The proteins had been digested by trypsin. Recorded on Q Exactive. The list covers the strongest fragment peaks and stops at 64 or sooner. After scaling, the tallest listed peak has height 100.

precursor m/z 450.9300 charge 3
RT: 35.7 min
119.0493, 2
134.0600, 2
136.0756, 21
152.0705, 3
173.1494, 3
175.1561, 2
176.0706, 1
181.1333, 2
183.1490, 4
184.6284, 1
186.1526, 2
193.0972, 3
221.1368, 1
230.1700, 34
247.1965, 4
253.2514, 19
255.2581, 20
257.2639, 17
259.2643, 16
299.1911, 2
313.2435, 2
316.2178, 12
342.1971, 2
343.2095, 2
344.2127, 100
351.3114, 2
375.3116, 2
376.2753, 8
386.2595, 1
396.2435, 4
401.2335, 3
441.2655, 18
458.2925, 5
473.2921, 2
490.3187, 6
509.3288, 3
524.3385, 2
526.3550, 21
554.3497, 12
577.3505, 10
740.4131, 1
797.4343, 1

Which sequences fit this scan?
(+229.16)-NPLEEYK(+229.16)
Estimated probability: 0.90

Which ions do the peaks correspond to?
y1 = 376.28, b1 = 344.21, b2 = 441.27, b3 = 554.35, a1 = 316.22, a3 = 526.36, Imm-Y = 136.08, tag ion = 230.17